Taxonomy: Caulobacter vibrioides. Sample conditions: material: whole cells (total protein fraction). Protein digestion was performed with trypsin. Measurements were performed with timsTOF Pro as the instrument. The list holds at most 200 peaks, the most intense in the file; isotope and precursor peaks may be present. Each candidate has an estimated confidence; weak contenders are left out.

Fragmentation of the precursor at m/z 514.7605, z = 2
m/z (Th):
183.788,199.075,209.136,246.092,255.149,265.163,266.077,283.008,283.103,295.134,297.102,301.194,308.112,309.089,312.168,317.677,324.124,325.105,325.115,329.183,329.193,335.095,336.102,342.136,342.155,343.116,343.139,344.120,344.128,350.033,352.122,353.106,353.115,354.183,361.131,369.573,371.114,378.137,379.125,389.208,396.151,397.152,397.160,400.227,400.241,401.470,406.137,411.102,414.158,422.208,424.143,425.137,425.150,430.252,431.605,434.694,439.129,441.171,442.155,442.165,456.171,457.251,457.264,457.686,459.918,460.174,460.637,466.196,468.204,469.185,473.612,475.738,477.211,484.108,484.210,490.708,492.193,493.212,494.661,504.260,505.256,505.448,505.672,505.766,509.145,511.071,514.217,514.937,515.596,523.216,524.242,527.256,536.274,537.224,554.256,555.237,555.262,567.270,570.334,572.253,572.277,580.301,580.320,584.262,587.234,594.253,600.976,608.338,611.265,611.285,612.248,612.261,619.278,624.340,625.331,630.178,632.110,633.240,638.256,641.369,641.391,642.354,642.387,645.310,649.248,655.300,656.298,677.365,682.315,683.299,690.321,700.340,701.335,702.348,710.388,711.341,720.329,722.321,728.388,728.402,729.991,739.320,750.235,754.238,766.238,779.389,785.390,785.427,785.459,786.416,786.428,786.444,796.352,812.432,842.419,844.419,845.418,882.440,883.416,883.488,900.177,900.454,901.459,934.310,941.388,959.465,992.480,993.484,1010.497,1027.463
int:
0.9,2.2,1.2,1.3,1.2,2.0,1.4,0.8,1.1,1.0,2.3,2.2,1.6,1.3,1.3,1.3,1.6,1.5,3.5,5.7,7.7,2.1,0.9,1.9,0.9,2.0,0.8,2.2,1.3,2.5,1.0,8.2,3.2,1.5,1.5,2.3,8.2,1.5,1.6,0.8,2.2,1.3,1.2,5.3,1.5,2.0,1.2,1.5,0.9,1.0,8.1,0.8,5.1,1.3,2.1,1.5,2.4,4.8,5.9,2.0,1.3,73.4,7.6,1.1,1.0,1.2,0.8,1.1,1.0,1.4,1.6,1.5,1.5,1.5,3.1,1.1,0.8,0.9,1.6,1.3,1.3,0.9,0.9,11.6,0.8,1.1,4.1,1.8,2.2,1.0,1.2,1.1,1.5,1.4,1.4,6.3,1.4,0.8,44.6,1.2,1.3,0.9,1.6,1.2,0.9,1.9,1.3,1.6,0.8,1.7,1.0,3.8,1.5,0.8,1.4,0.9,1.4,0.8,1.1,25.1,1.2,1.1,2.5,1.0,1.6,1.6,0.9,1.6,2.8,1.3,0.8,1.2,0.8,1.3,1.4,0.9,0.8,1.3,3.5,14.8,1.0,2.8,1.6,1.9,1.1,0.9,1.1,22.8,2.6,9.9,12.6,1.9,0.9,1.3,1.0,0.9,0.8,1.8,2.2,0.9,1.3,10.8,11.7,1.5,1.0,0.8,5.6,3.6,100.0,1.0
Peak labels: y3 at 329.193; y4 at 400.227; y5 at 457.251; y6 at 570.334; y7 at 641.369; y8 at 728.402; y9 at 785.427; y10 at 900.454; b6 at 572.277; y2-NH3 at 255.149; y3-NH3 at 312.168; y7-NH3 at 624.340; y8-H2O at 710.388; y10-H2O at 882.440; y10-NH3 at 883.416; b3-H2O at 283.103; b4-NH3 at 371.114; b5-H2O at 441.171; b5-NH3 at 442.155; b6-H2O at 554.256; b6-NH3 at 555.237; b7-H2O at 611.285; b7-NH3 at 612.261; b8-H2O at 682.315; b8-NH3 at 683.299; internal GSAL at 329.183; y9 iso1 at 786.428; y10 iso1 at 901.459
Proposed peptide: QDGSALGAGPR
How sure: very high, 99%
Matched intensity: 45%; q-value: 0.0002; From protein: NADH-quinone oxidoreductase (CA606_04995, A0A290MVX0); Protein positions: 340-350; Protein's organism: Caulobacter vibrioides; Precursor neutral mass: 1027.506 Da